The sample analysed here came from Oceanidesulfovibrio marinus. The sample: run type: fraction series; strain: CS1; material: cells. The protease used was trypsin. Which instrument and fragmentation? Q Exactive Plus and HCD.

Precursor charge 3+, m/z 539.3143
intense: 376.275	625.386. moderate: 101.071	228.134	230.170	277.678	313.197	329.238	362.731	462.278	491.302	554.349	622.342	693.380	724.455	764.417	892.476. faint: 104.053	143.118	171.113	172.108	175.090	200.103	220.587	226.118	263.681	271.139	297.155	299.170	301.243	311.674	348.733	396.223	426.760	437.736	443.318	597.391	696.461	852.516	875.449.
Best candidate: [TMT6plex]-VPQAVQAAMDK[TMT6plex]
Match confidence: almost certain, 99%
Other contenders: none close
PTMs: a TMT 6/10/11-plex tag on the N-terminus and a TMT 6/10/11-plex tag on K11 | Formula: C65[13C]8H124N16[15N]2O20S | Precursor mass error: +2.6 ppm | Bond coverage: 9 of 10 | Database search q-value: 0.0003 | Protein: Pyruvate:ferredoxin oxidoreductase (nifJ, A0ABX6NC80) | Location: 239-249 | Measured neutral mass: 1614.921 Da
Marked peaks: 101.071 = Imm-Q; 104.053 = Imm-M; 143.118 = int. AV-CO; 171.113 = int. AV; 172.108 = int. QA-CO; 200.103 = int. QA; 226.118 = int. PQ; 228.134 = int. VQ; 230.170 = whole tag; 271.139 = int. QAA; 297.155 = int. PQA; 299.170 = int. QAV; 301.243 = a1; 311.674 = y3 2+; 329.238 = b1; 376.275 = y1; 396.223 = int. PQAV; 437.736 = y6-H2O 2+; 491.302 = y2; 554.349 = b3; 597.391 = a4; 622.342 = y3; 625.386 = b4; 693.380 = y4; 696.461 = a5; 724.455 = b5; 764.417 = y5; 852.516 = b6; 875.449 = y6-NH3; 892.476 = y6